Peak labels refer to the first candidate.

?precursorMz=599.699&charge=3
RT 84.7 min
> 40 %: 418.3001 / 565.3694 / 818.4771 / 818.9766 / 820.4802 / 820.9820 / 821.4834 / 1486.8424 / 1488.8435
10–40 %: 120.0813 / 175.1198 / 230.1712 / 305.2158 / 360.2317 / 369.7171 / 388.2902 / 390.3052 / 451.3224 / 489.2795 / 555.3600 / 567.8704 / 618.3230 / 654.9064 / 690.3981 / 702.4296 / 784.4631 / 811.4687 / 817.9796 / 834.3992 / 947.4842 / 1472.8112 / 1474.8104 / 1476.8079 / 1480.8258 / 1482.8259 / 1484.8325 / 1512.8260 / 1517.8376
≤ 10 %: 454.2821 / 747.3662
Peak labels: {"y1": 175.1198, "y5": 489.2795, "y6": 618.3230, "y7": 747.3662, "y8": 834.3992, "y9": 947.4842, "y10(2+)": 690.3981, "b1": 418.3001, "b6(2+)": 654.9064, "a1": 390.3052, "whole tag": 305.2158}
Top candidate: [TMTpro]-LK[TMTpro]LSEELSGGR
Match probability: 99%
Modified residues: a TMTpro tag on the N-terminus and a TMTpro tag on K2
Formula: C66[13C]14H139N17[15N]4O24
Monoisotopic mass: 1796.0653 Da
Matched intensity: 21%
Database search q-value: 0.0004
Protein match: Actin-related protein 3 (Actr3, Q99JY9)
Protein positions: 347-357
Species: Mus musculus
Measured neutral mass: 1796.075 Da
Order taken from the database: L7-G10

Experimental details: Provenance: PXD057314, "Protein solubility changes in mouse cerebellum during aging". The sample derives from Mus musculus. The sample: run type: fraction series; material: cerebellum; fraction: 20. Proteins were proteolysed with trypsin. The mass spectrometer used was Orbitrap Exploris 480, with HCD as the fragmentation method.